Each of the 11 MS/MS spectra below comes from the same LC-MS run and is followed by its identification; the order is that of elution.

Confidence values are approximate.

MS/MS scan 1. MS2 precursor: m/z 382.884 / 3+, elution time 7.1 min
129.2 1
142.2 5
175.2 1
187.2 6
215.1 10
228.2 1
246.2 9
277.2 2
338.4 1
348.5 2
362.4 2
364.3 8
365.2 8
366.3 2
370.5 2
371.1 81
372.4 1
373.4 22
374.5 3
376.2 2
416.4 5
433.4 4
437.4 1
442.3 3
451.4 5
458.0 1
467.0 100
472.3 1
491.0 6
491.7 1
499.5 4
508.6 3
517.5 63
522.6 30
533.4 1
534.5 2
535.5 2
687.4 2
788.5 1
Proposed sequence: ITTAAGEKEVK - 95%
Labelled peaks: 187.2 -> a2 | 215.1 -> b2 | 246.2 -> y2 | 416.4 -> y8^2 | 442.3 -> b9-H2O^2 | 451.4 -> b9^2 | 467.0 -> y9^2 | 517.5 -> y10^2

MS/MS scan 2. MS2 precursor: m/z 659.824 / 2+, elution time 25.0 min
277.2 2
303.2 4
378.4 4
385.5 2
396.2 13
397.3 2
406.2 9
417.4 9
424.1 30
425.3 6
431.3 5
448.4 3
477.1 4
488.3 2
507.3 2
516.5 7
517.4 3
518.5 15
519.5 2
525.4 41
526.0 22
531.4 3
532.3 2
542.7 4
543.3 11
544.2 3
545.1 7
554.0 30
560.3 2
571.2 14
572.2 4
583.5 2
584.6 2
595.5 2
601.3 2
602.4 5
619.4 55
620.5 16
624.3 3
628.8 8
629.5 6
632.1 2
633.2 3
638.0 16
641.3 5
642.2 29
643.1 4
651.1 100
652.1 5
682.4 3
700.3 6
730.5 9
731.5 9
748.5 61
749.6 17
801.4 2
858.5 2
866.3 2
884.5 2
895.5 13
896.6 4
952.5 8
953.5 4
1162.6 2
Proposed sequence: (-17.03)-QTGPGFETTNKR - 99%
Labelled peaks: 303.2 -> y2 | 396.2 -> a5 | 406.2 -> b5-H2O | 417.4 -> y3 | 424.1 -> b5 | 425.3 -> b5 iso1 | 448.4 -> y7^2 | 518.5 -> y4 | 519.5 -> y4 iso1 | 525.4 -> y9^2 | 543.3 -> a6 | 554.0 -> y10^2 | 571.2 -> b6 | 572.2 -> b6 iso1 | 601.3 -> y5-H2O | 602.4 -> y5-NH3 | 619.4 -> y5 | 620.5 -> y5 iso1 | 651.1 -> parent-H2O^2 | 682.4 -> b7-H2O | 700.3 -> b7 | 730.5 -> y6-H2O | 748.5 -> y6 | 749.6 -> y6 iso1 | 801.4 -> b8 | 884.5 -> b9-H2O | 895.5 -> y7 | 896.6 -> y7 iso1 | 952.5 -> y8 | 953.5 -> y8 iso1

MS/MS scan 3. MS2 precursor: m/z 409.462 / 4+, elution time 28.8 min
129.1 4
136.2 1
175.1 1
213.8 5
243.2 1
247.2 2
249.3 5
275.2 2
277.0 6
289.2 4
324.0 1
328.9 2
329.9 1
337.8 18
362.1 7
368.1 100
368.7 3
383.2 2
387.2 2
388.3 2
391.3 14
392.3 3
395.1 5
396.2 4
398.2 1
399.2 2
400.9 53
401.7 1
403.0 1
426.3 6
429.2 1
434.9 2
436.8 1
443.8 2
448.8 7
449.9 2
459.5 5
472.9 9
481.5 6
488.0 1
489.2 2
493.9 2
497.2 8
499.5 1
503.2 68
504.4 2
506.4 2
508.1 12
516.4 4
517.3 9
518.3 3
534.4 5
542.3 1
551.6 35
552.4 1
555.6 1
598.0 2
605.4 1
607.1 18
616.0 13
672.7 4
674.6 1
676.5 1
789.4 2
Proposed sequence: KYLEPSKDFTHNR - 99%
Labelled peaks: 213.8 -> y3^2 | 289.2 -> y2 | 337.8 -> y5^2 | 368.1 -> y9^3 | 426.3 -> y3 | 459.5 -> y7^2 | 481.5 -> b8^2 | 503.2 -> y8^2 or y12^3 | 516.4 -> b4-H2O | 517.3 -> b4-NH3 | 518.3 -> b4-NH3 iso1 | 534.4 -> b4 | 551.6 -> y9^2 | 607.1 -> y10-H2O^2 | 616.0 -> y10^2 | 672.7 -> y11^2

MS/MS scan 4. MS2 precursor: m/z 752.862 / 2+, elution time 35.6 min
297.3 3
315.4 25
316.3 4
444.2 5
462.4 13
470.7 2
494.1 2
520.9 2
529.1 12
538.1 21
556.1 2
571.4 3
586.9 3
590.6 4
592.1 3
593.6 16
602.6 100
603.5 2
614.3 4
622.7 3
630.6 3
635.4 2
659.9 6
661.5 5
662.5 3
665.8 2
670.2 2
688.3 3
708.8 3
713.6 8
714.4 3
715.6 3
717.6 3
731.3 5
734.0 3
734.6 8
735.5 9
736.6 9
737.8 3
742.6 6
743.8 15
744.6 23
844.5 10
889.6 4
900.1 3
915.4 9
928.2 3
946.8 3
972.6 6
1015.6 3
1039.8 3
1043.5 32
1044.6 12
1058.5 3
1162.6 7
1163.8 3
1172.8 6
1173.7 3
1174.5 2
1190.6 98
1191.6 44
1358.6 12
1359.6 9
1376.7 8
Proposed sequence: WDEQREAGAFPAK - 99%
Labelled peaks: 297.3 -> y3-H2O | 315.4 -> y3 | 462.4 -> y4 | 529.1 -> y10-H2O^2 | 538.1 -> y10^2 | 593.6 -> y11-H2O^2 | 602.6 -> y11^2 | 659.9 -> y12^2 | 661.5 -> y7 | 662.5 -> y7 iso1 | 743.8 -> parent-H2O^2 | 844.5 -> b6 | 915.4 -> b7 | 972.6 -> b8 | 1043.5 -> b9 | 1044.6 -> b9 iso1 | 1162.6 -> a10 | 1190.6 -> b10 | 1191.6 -> b10 iso1 | 1358.6 -> b12 | 1359.6 -> b12 iso1

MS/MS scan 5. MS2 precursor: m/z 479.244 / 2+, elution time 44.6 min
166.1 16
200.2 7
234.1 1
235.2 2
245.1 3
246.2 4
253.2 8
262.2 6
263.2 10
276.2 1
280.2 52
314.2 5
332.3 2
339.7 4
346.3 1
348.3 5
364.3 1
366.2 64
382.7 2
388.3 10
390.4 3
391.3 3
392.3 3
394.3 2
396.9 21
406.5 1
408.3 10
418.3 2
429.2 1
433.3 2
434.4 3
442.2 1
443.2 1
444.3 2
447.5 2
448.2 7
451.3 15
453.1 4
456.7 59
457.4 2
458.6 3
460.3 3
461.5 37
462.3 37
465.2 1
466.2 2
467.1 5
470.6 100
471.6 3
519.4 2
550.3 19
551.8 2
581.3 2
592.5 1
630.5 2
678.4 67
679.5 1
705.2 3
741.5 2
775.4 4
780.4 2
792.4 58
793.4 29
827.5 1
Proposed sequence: DHLIAQNF - 98%
Labelled peaks: 166.1 -> y1 | 253.2 -> b2 | 262.2 -> y2-H2O | 263.2 -> y2-NH3 | 280.2 -> y2 | 348.3 -> b3-H2O | 366.2 -> b3 | 396.9 -> b7^2 | 408.3 -> y3 | 451.3 -> a4 | 470.6 -> parent-H2O^2 | 550.3 -> b5 | 678.4 -> b6 | 679.5 -> b6 iso1 | 775.4 -> b7-NH3 | 792.4 -> b7 | 793.4 -> b7 iso1

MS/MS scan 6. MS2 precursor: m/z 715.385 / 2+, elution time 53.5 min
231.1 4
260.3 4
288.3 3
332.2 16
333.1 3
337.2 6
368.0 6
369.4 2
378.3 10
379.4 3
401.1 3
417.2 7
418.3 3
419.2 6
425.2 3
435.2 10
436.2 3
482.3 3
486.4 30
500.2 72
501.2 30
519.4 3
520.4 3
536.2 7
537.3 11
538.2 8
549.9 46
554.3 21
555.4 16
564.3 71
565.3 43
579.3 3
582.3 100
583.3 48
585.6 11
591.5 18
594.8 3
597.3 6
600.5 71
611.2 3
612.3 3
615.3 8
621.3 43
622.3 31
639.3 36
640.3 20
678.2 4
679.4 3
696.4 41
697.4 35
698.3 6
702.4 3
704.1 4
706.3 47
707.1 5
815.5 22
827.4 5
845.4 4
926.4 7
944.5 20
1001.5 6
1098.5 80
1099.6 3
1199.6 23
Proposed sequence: MVTPSVTEVPELK - 99%
Labelled peaks: 231.1 -> b2 | 260.3 -> y2 | 332.2 -> b3 | 486.4 -> y4 | 549.9 -> y10^2 | 585.6 -> y5 | 591.5 -> y11-H2O^2 | 597.3 -> b6-H2O | 600.5 -> y11^2 | 615.3 -> b6 | 706.3 -> parent-H2O^2 | 815.5 -> y7 | 827.4 -> b8-H2O | 845.4 -> b8 | 926.4 -> b9-H2O | 944.5 -> b9 | 1001.5 -> y9 | 1098.5 -> y10 | 1099.6 -> y10 iso1 | 1199.6 -> y11

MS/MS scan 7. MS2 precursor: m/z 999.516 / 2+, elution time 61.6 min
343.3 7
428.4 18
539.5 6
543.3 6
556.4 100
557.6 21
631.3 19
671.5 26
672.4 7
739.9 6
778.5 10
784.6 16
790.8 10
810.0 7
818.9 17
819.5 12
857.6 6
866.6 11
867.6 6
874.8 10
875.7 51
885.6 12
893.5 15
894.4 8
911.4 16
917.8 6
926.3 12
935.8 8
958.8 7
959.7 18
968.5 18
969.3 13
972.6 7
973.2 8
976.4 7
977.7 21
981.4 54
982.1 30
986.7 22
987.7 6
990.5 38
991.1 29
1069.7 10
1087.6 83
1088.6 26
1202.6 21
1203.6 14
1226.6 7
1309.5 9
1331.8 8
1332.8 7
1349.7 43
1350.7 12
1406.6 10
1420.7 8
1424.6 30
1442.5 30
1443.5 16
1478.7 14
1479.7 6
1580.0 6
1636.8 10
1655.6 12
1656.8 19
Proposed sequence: FTLGTEFDTTTLDGRPVK - 99%
Labelled peaks: 343.3 -> y3 | 556.4 -> y5 | 557.6 -> y5 iso1 | 631.3 -> b6-H2O | 671.5 -> y6 | 672.4 -> y6 iso1 | 739.9 -> y13^2 | 778.5 -> b7-H2O | 784.6 -> y7 | 790.8 -> y14^2 | 810.0 -> y15-H2O^2 | 818.9 -> y15^2 | 866.6 -> y16-H2O^2 | 875.7 -> y16^2 | 885.6 -> y8 | 893.5 -> b8-H2O | 894.4 -> b8-H2O iso1 | 911.4 -> b8 | 926.3 -> y17^2 or b17^2 | 968.5 -> y9-H2O | 986.7 -> y9 | 987.7 -> y9 iso1 | 990.5 -> parent-H2O^2 | 1069.7 -> y10-H2O | 1087.6 -> y10 | 1088.6 -> y10 iso1 | 1202.6 -> y11 | 1203.6 -> y11 iso1 | 1331.8 -> y12-H2O | 1349.7 -> y12 | 1350.7 -> y12 iso1 | 1424.6 -> b13-H2O | 1442.5 -> b13 | 1443.5 -> b13 iso1 | 1478.7 -> y13 | 1479.7 -> y13 iso1 | 1580.0 -> y14 | 1636.8 -> y15 | 1655.6 -> b15

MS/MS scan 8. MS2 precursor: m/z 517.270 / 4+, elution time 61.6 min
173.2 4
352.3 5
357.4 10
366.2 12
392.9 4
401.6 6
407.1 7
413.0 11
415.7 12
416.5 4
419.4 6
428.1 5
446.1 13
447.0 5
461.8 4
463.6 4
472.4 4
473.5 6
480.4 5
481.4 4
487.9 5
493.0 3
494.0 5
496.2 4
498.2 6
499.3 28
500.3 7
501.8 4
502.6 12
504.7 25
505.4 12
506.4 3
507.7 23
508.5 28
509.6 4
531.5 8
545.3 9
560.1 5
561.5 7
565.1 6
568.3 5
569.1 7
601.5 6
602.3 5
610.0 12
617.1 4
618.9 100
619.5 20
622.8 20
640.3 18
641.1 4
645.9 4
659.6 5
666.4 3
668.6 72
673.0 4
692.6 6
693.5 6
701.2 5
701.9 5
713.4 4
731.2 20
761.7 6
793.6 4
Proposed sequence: TVTNEWVDAQTEYLIKR - 99%
Labelled peaks: 173.2 -> a2 | 366.2 -> b6^2 | 413.0 -> y10^3 | 446.1 -> y11^3 | 545.3 -> b5 | 610.0 -> y10-H2O^2 | 618.9 -> y10^2 | 622.8 -> y15^3 | 668.6 -> y11^2 | 731.2 -> b6

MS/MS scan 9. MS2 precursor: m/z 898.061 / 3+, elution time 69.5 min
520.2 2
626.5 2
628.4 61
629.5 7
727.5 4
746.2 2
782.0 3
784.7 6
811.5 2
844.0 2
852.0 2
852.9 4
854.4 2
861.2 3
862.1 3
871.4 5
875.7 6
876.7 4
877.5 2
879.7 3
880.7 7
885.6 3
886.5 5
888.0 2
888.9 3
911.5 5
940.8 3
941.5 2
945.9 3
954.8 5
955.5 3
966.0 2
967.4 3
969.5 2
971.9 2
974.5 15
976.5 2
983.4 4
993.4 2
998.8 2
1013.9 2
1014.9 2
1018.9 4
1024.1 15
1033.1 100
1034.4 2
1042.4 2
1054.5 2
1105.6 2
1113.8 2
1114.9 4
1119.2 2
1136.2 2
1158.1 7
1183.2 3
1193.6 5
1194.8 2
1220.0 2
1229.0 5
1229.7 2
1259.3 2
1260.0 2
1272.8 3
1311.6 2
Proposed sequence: WSFVSSDNMEQYM(+15.99)EASGVPENLR - 85%
Labelled peaks: 628.4 -> y5 | 629.5 -> y5 iso1 | 727.5 -> y6 | 871.4 -> y8 | 885.6 -> y15^2 | 974.5 -> b17-H2O^2 | 1024.1 -> b18-H2O^2 | 1033.1 -> b18^2 | 1311.6 -> b11

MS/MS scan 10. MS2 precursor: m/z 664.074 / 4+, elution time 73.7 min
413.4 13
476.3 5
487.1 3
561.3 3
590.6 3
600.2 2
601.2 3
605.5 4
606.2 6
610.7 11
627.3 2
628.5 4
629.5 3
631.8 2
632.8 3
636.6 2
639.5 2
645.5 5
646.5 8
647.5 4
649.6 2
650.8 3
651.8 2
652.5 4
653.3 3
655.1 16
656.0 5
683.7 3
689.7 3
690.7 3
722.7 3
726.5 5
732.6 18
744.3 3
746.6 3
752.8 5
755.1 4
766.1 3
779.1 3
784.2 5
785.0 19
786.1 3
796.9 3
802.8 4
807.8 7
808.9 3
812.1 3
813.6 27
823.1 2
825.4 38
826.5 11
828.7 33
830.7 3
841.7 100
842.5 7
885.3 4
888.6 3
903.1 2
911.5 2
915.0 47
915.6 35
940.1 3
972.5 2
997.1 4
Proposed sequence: GIMPHGYELFAHTNLFYGEELSK - 99%
Labelled peaks: 413.4 -> y7^2 | 476.3 -> y4 | 610.7 -> b16^3 | 785.0 -> b14^2 or y20^3 | 825.4 -> y7 | 826.5 -> y7 iso1 | 828.7 -> y14^2 or y21^3 | 841.7 -> b15^2 | 915.0 -> b16^2 | 972.5 -> y8

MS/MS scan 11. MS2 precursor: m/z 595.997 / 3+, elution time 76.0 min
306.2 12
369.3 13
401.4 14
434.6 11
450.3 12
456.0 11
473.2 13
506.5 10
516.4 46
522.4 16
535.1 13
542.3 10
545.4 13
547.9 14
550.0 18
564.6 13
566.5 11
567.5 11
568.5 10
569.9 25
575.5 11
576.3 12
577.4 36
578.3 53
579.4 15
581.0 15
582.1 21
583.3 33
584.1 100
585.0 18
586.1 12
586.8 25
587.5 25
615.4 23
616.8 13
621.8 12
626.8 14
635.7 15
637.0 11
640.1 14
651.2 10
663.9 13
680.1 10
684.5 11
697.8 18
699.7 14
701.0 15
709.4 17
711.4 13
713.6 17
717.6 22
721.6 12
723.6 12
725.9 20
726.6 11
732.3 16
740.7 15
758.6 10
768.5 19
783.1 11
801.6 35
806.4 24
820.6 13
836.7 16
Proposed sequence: GSTNINTALIDAVDLLR - 99%
Labelled peaks: 401.4 -> y3 | 473.2 -> b5 | 516.4 -> y4 | 550.0 -> y10^2 | 577.4 -> b12-H2O^2 | 587.5 -> b6 | 615.4 -> y5 | 801.6 -> y7

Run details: Taxon: Magallana gigas. Conditions of this sample: material: gill mitochondria. Digestion was done with trypsin. Fragmentation mode: CID. Low-resolution MS/MS; allow 0.5 m/z on fragment masses.